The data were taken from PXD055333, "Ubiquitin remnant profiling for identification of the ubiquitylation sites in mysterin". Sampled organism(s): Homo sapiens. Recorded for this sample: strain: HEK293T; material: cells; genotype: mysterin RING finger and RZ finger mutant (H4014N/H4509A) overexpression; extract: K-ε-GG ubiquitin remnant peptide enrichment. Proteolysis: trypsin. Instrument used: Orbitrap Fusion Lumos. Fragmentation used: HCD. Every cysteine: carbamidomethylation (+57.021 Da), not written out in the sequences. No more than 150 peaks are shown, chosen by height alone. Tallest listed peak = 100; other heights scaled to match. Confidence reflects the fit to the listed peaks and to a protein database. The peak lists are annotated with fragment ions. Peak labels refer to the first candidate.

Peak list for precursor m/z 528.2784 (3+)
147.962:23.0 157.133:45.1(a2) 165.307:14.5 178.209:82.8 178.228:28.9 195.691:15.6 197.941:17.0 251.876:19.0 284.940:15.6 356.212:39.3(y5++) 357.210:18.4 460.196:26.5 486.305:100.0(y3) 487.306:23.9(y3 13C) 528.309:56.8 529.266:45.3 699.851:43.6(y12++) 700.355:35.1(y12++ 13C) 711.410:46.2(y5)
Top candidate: ALPNNTSSSPQPK[GG]K
Confidence: 0.40
Close rivals: ALPNNTSSSPQPKK[GG] [0.20]; other [0.40]
Neutral mass: 1581.813 Da